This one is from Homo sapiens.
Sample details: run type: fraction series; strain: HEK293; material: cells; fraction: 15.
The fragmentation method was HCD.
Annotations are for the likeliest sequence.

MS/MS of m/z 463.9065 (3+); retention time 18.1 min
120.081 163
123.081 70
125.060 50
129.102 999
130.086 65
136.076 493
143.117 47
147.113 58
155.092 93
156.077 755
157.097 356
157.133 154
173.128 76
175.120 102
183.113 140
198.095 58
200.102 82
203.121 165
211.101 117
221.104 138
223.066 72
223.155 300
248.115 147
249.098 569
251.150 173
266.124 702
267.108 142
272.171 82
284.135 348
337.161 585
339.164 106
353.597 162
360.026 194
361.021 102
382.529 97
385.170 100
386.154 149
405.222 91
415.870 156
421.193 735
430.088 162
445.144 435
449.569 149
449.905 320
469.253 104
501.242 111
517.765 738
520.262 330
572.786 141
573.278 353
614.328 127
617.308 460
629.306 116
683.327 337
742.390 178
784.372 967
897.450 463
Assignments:
mz,ion
156.077,y1
284.135,y2
421.193,y3
211.101,y3(2+)
520.262,y4
683.327,y5
784.372,y6
897.450,y7
517.765,y8(2+)
617.308,y10(2+)
157.097,b1
266.124,y2-H2O
267.108,y2-NH3
572.786,y9-H2O(2+)
573.278,y9-NH3(2+)
339.164,b3-NH3
129.102,a1
200.102,AQ internal
223.155,HI-CO internal
251.150,HI internal
337.161,AQH internal
501.242,TYVH internal
136.076,Y immonium
Sequence: [Carbamyl]-LAQHITYVHQH
Estimated confidence: very high
Could also be: n/a
Error: +2.0 ppm; Backbone bonds with an ion: 9 of 10; Protein's organism: Homo sapiens; Observed mass: 1388.698 Da; Order not shown by the fragments: A2-Q3